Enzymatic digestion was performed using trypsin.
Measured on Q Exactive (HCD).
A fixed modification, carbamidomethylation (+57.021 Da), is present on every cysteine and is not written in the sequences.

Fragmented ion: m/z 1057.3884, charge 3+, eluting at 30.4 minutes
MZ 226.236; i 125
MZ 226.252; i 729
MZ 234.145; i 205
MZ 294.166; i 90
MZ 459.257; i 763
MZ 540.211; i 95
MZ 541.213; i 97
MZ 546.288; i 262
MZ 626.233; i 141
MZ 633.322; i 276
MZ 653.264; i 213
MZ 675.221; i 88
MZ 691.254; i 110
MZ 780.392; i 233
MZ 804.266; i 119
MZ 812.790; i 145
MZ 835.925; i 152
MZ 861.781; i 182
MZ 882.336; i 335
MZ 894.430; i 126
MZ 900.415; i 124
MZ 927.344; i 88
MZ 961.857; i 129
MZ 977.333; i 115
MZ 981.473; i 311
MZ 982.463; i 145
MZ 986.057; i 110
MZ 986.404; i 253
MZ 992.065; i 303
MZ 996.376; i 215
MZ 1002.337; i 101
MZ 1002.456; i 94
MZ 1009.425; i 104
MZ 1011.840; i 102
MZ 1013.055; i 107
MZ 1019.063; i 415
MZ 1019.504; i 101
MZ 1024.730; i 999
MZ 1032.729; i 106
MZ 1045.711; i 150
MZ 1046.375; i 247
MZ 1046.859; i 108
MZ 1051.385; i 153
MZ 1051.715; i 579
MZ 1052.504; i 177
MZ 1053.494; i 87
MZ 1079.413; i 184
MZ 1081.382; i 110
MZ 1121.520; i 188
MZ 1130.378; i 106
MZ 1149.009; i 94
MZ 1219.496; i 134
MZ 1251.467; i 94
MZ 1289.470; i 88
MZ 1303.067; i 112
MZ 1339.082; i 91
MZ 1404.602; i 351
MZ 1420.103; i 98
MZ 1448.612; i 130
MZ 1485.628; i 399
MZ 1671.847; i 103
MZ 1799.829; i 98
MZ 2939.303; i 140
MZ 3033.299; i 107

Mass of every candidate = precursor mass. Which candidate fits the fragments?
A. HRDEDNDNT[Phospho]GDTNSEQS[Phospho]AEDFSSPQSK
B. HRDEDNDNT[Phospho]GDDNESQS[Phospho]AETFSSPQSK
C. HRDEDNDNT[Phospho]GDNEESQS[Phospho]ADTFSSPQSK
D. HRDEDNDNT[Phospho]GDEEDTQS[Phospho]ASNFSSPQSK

Candidate D. Ion matches (b and y): 10 for A, 10 for B, 10 for C and 17 for D.

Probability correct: 0.99
Assigned peaks:
234.145  y2
294.166  b2
459.257  y4
540.211  b9-H3PO4^2
546.288  y5
626.233  b11-H3PO4^2
633.322  y6
653.264  b5
675.221  b11^2
780.392  y7
804.266  b13^2
812.790  b14-H3PO4^2
861.781  b14^2
882.336  b7
894.430  y8
927.344  b16-H3PO4^2
981.473  y9
996.376  b8
1024.730  precursor-H3PO4^3
1046.375  b18-H3PO4^2
1051.385  precursor-H2O^3
1051.715  precursor-NH3^3
1052.504  y10
1079.413  b9-H3PO4
1121.520  y11-H3PO4
1219.496  y11
1251.467  b11-H3PO4
1448.612  y13